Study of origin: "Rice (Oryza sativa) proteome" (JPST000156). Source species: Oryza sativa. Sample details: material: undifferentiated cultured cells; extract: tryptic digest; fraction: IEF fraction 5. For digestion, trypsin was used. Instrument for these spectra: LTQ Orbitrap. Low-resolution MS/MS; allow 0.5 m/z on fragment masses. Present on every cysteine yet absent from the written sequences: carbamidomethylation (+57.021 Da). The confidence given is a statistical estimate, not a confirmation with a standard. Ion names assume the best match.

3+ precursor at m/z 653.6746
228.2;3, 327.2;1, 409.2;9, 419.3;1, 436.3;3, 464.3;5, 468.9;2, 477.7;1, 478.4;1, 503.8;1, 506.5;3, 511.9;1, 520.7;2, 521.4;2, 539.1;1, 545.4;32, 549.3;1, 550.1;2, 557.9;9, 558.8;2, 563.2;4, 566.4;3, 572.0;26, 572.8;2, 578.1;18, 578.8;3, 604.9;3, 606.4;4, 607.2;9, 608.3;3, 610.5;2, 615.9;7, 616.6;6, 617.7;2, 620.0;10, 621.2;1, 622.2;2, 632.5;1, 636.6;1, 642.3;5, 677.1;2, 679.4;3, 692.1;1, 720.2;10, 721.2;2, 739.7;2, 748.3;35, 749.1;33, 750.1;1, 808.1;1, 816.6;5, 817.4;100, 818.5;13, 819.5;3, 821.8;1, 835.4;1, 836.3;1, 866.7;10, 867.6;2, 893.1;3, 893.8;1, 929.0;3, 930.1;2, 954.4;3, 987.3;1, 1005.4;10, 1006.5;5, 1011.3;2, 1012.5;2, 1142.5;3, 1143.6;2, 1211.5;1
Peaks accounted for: [(607.2, "y(6)"), (817.4, "y(8) +PL"), (954.4, "y(9) +H"), (1011.3, "y(10) +G"), (506.5, "y(10)^2+"), (606.4, "y(12)^2+ +SL"), (545.4, "y(17)^3+"), (866.7, "y(18)^2+ +V"), (464.3, "b(4)"), (1005.4, "b(11)"), (1142.5, "b(12) +H"), (620.0, "b(13)^2+ +P"), (893.1, "b(19)^2+"), (436.3, "a(4)"), (409.2, "y(8)^2+ or b(9)-18^2+"), (572.0, "b(12)^2+ or b(18)^3+"), (578.1, "b(6) or y(18)^3+"), (720.2, "y(7) or y(15)^2+"), (748.3, "b(8) or y(16)^2+"), (608.3, "y(6) iso1"), (818.5, "y(8) iso1"), (1006.5, "b(11) iso1"), (1143.6, "b(12) iso1")]
Rank 1: INVHGGAVSLGHPLGCSGAR
Confidence: firm
Mods: only the fixed ones
Theoretical neutral mass: 1957.9905 Da